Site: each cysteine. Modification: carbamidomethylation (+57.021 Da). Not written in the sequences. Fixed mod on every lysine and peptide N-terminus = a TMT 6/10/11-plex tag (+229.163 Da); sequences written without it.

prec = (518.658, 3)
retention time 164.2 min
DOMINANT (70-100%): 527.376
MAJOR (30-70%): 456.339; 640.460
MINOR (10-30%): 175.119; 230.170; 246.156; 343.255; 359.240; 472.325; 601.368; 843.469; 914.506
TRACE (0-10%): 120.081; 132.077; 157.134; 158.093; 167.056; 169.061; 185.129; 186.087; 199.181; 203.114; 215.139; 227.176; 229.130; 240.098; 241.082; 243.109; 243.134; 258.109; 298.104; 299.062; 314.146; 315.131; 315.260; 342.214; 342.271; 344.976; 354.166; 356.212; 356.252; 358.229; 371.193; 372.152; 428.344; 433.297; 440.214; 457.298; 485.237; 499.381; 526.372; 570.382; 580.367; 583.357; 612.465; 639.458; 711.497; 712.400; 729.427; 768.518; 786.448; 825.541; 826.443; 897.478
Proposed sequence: ILAIAGGQELLAR 99%
PTMs: only the fixed ones
Chemical formula: C67[13C]4H125N18[15N]O19
Calculated mass: 1552.9504 Da
Matched intensity: 89%
Bond coverage: 12 of 12
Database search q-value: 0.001
Organism: Homo sapiens
Peptide ends: one end was not made by the enzyme
Order not shown by the fragments: none
Peak assignments: 157.134 internal LA-28, 158.093 y1-17, 175.119 y1, 185.129 internal LA, 186.087 internal GQ, 199.181 internal LL-28, 215.139 internal EL-28, 227.176 internal LL, 229.130 y2-17, 230.170 tag ion, 240.098 internal QE-18, 243.109 internal GGQ, 243.134 internal EL, 246.156 y2, 258.109 internal QE, 314.146 internal AGGQ, 315.131 internal GQE, 315.260 a1, 342.214 y3-17, 343.255 b1, 356.212 y6-18(2+), 359.240 y3, 371.193 internal QEL, 372.152 internal GGQE, 428.344 a2, 456.339 b2, 472.325 y4, 499.381 a3, 527.376 b3, 583.357 y5-18, 601.368 y5, 612.465 a4, 640.460 b4, 711.497 b5, 712.400 y6-17, 729.427 y6, 768.518 b6, 786.448 y7, 825.541 b7, 826.443 y8-17, 843.469 y8, 897.478 y9-17, 914.506 y9

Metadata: Biological source: Homo sapiens. Conditions of this sample: material: lung tissue; clinical group: never-smoker lung adenocarcinoma without EGFR or ALK alteration; extract: tryptic peptides, high-pH reversed-phase fraction, global proteome; fraction: 24. Protease for the digest: trypsin. Precursors were fragmented using HCD; instrument: Q Exactive.